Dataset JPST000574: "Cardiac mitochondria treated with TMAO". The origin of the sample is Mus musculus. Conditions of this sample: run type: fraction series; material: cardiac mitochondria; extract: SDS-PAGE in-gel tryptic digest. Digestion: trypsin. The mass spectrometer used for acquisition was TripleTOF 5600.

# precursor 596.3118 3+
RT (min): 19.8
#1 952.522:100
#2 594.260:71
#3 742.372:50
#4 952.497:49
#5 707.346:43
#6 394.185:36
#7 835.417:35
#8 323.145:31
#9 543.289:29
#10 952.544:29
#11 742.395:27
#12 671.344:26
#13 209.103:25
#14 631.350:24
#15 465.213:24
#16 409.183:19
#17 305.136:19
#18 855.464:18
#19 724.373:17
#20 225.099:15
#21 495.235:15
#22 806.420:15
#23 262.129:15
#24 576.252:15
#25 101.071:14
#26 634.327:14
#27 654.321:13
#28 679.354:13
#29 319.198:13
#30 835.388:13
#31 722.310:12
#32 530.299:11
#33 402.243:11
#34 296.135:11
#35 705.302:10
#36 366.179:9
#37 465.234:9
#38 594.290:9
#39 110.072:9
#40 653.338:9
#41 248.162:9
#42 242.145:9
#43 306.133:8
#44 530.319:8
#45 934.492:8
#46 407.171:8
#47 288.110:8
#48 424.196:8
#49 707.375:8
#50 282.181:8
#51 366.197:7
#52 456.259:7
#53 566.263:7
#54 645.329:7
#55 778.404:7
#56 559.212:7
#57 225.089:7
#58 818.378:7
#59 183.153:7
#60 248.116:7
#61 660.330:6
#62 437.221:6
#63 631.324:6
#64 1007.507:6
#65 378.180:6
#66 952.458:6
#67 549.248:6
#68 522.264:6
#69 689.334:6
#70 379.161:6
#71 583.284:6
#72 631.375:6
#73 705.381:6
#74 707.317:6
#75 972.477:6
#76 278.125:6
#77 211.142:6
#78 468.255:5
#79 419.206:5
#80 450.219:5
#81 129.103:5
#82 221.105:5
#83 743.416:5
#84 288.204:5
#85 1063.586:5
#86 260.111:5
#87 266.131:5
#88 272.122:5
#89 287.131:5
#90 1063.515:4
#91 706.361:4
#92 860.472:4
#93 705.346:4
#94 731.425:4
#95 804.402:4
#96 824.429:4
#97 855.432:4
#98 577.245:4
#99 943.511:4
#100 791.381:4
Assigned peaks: y2 +TK (248.162), y3 +A (319.198), y4 +H (456.259), y5 +S (543.289), y6 +Q (671.344), y7 +A (742.395), y8 +L (855.464), y9 +P (952.522), b3 +GQH (323.145), b4 +A (394.185), b5 +A (465.213), b6 +E (594.260), b7 +I (707.346), b8 +Q (835.417), y1-H2O (129.103), y6-H2O (653.338), y6-NH3 (654.321), y7-H2O (724.373), y9-H2O (934.492), y9-NH3++ (468.255), b3-H2O (305.136), b6-H2O (576.252), b6-NH3 (577.245), b7-H2O (689.334), b8-NH3 (818.378), a7 (679.354), HA internal (209.103), SH internal (225.099), AAE internal (272.122), SHA-H2O internal (278.125), PLA internal (282.181), SHA internal (296.135), HAAE internal (409.183), AQSH internal (424.196), PLAQSH internal (634.327), imm(Q) (101.071), imm(H) (110.072)
Peptide matches:
1) GQHAAEIQPLAQSHATK (99%)
Elemental formula: C76H123N25O25 | Calculated monoisotopic mass: 1785.9122 Da | Precursor mass error: +0.8 ppm | Species: Mus musculus